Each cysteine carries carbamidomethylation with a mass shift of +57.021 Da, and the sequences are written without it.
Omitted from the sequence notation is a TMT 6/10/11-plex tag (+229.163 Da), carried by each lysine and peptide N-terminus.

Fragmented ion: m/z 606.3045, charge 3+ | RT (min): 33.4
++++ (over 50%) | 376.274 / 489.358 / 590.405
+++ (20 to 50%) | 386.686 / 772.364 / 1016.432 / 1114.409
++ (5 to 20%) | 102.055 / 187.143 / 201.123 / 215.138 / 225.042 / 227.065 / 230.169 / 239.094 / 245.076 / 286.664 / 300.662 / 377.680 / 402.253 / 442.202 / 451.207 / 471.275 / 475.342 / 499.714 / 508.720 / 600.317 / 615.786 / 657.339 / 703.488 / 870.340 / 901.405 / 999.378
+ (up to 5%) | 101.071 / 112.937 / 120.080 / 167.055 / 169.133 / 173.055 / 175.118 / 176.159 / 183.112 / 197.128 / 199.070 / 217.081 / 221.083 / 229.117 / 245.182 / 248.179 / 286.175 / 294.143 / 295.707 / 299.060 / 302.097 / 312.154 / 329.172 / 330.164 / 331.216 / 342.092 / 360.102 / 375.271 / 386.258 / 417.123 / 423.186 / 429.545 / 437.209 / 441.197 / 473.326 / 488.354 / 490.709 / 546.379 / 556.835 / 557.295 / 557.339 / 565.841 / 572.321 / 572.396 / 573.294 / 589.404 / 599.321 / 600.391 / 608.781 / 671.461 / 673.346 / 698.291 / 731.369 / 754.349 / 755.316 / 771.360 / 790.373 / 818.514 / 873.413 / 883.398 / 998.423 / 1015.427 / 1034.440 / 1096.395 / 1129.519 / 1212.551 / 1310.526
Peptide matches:
#1 TAS[+79.9663]EGDEDITLK, near certain, 99%
Mods: phosphorylation on S3
Formula: C68[13C]8H128N15[15N]2O31P
Intensity explained: 73%
Bond coverage: 10 of 11
From protein: Lysine-specific demethylase (kdm3b, A0A8M2BKX2)
Location: 274-285
Measured neutral mass: 1815.892 Da
Order taken from the database: S3-E4
Peak identities: 102.06 (Imm-E), 173.06 (int(GD)), 187.14 (int(IT-CO)), 197.13 (int(IT-H2O)), 201.12 (int(DI-CO)), 215.14 (int(IT)), 217.08 (int(DE-CO)), 227.07 (int(DE-H2O)), 229.12 (int(DI)), 230.17 (whole tag), 245.08 (int(DE)), 245.18 (y2++), 295.71 (y3++), 302.10 (int(EGD)), 312.15 (int(DIT-H2O)), 330.16 (int(DIT)), 331.22 (b1), 342.09 (int(DED-H2O)), 360.10 (int(DED)), 376.27 (y1), 402.25 (b2), 417.12 (int(GDED)), 471.28 (b3-H3PO4), 489.36 (y2), 572.40 (y3-H2O), 590.41 (y3), 600.32 (b4-H3PO4), 657.34 (b5-H3PO4), 698.29 (b4), 703.49 (y4), 755.32 (b5), 772.36 (b6-H3PO4), 818.51 (y5), 870.34 (b6), 901.41 (b7-H3PO4), 999.38 (b7), 1016.43 (b8-H3PO4), 1096.40 (b8-H2O), 1114.41 (b8), 1129.52 (b9-H3PO4), 1310.53 (b10-H2O)

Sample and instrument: The sample material stems from Danio rerio. Recorded for this sample: material: liver; extract: IMAC phosphopeptide enrichment; tmt mix: wild type and elovl6 knockout livers. Proteolysis: trypsin. The instrument in this experiment was Q Exactive Plus; ions were fragmented by HCD.